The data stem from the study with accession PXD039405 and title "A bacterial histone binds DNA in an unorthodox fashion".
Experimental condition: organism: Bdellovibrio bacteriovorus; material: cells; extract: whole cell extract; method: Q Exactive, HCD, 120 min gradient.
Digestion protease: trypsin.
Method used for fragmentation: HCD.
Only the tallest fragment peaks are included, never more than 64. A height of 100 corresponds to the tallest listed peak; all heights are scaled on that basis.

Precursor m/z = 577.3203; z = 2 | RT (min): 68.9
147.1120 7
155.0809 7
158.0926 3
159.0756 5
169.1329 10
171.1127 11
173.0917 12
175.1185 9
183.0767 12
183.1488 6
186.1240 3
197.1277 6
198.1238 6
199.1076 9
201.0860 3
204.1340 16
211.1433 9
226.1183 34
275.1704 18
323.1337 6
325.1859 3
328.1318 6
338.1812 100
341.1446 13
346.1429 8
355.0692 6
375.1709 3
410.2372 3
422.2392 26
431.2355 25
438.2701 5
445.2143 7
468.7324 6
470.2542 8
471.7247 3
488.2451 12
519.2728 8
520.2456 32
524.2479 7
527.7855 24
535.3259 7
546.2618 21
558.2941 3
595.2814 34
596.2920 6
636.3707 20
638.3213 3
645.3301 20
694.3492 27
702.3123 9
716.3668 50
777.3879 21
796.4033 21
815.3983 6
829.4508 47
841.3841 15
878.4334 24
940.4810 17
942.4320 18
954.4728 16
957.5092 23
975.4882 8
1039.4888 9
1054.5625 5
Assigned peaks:
ion	m/z
y7	716.37
y8	829.45
y4	431.24
y10^2+	527.79
y9	957.51
y5	546.26
y6	645.33
y9-NH3	940.48
a2	169.13
y1	175.12
y10-NH3^2+	519.27
y9-H2O^2+	470.25
b2	197.13
y10	1054.56
b4	438.27
b3	325.19
PQLA internal	410.24
y1-NH3	158.09
Hits: {"VPQLAVDAQGR": 0.99}
Monoisotopic mass: 1152.6251 Da; Species: Bdellovibrio bacteriovorus; Observed mass: 1152.626 Da
Likely co-fragmented peptide: EAGTC[Carbamidomethyl]TIFAGK [z=2] - y1 147.11, b2 201.09, y2 204.13, y3 275.17, y4 422.24, y5 535.33, y6 636.37, y7 796.40, y9 954.47